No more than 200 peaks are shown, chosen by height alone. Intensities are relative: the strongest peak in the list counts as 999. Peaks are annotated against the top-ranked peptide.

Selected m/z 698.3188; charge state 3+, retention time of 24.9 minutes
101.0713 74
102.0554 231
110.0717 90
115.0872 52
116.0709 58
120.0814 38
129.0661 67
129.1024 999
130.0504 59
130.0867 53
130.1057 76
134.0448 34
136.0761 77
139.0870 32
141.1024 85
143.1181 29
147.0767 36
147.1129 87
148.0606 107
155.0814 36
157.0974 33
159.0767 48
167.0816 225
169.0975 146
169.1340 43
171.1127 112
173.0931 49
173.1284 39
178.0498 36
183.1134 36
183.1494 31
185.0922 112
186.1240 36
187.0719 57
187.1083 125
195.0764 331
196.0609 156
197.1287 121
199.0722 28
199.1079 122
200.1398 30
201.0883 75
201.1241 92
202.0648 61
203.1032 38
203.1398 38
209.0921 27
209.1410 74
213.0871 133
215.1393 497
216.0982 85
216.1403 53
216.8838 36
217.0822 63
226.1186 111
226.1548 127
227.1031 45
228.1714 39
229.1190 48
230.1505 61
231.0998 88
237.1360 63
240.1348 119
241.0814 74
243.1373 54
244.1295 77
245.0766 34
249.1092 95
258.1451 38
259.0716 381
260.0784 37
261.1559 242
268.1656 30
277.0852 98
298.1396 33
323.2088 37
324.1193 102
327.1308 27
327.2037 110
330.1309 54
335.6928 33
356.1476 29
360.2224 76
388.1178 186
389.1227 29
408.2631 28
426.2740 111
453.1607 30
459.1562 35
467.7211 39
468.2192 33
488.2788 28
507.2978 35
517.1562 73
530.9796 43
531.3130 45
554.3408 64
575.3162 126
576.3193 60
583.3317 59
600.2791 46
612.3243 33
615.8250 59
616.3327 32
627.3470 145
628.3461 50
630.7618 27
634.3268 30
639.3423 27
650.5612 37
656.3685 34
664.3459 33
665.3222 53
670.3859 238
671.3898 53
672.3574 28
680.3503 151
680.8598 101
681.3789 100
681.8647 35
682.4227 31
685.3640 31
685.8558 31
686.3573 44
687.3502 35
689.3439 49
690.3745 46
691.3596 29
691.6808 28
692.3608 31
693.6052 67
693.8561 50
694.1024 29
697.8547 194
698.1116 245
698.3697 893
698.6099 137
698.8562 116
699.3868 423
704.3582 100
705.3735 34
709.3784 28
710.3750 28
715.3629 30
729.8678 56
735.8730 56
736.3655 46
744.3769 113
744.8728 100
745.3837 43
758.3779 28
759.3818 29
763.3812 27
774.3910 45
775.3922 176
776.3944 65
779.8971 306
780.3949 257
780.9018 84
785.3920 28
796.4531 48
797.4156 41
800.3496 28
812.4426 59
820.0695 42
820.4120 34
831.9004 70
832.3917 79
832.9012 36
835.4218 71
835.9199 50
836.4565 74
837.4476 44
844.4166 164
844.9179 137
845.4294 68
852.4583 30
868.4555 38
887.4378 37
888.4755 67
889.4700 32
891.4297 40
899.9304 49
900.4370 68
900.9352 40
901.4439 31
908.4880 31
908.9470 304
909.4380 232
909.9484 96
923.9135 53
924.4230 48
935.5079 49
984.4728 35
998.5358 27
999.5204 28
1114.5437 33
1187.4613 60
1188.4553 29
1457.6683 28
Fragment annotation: {"147.1129": "y1", "261.1559": "y2", "360.2224": "y3", "488.2788": "y4", "575.3162": "y5", "704.3582": "y6", "775.3922": "y7", "888.4755": "y8", "615.8250": "y11++", "680.3503": "y12++", "744.3769": "y13++", "779.8971": "y14++", "844.4166": "y15++", "908.9470": "y16++", "277.0852": "b2", "129.1024": "y1-H2O", "130.0867": "y1-NH3", "244.1295": "y2-NH3", "899.9304": "y16-H2O++", "213.0871": "b2-CH4SO", "259.0716": "b2-H2O", "388.1178": "b3-H2O", "517.1562": "b4-H2O", "1187.4613": "b10-H2O", "102.0554": "a1", "330.1309": "internal-EEA", "101.0713": "immonium Q", "130.1057": "y1-H2O 13C", "389.1227": "b3-H2O 13C", "576.3193": "y5 13C", "744.8728": "y13++ 13C", "776.3944": "y7 13C", "780.3949": "y14++ 13C", "780.9018": "y14++ 13C2", "844.9179": "y15++ 13C", "900.4370": "y16-H2O++ 13C", "900.9352": "y16-H2O++ 13C2", "901.4439": "y16-H2O++ 13C3", "1188.4553": "b10-H2O 13C"}
Best match: EM[Oxidation]EEAQERADIAESQVNK
Probability: 0.99
Lower-ranked matches: none
Elemental formula: C83H137N25O36S
Theoretical neutral mass: 2091.9379 Da
Precursor error: -1.6 ppm
Matched intensity: 32%
Order taken from the database: E1-M2, R8-D10

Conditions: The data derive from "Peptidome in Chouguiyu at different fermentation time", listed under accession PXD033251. The sample originates from Siniperca chuatsi. Conditions of this sample: material: fermented fish (Chouguiyu); treatment: spontaneous fermentation; time: 8 days fermentation; extract: peptide extract (0.01 M HCl, ethanol deproteinised). Take into account that no protease digestion was applied to these peptides. Recorded with HCD fragmentation (instrument: Q Exactive HF).